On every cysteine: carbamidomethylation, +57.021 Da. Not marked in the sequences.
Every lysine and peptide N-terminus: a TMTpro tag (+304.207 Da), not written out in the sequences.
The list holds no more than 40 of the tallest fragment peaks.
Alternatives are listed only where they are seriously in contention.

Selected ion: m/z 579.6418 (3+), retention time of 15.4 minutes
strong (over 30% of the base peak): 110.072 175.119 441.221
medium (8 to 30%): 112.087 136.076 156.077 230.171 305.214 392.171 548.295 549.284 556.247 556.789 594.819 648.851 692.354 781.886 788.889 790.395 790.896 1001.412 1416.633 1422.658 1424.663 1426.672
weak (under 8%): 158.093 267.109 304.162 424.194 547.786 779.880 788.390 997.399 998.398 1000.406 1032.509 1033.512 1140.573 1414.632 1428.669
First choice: EDAKEDHER (prob. 99%)
Modifications: only the fixed ones
Chemical formula: C60[13C]14H119N17[15N]4O26
Monoisotopic mass: 1735.8986 Da
Explained intensity: 49%
Backbone bonds with an ion: 5 of 8
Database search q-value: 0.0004
From protein: Nuclear pore complex protein Nup107 (NUP107, P57740)
Protein's organism: Homo sapiens
Order not fixed by the main ion series: E1-D2, A3-E5
Peak labels: 110.072 immonium H; 112.087 immonium R-NH3; 158.093 y1-NH3; 175.119 y1; 267.109 internal HE; 304.162 y2; 305.214 cleaved tag; 424.194 y3-NH3; 441.221 y3; 549.284 b2; 556.247 y4; 594.819 y7²⁺; 648.851 b6²⁺

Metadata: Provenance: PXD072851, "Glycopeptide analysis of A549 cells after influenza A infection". The enzyme used for digestion was trypsin. MS2 fragmentation method: HCD.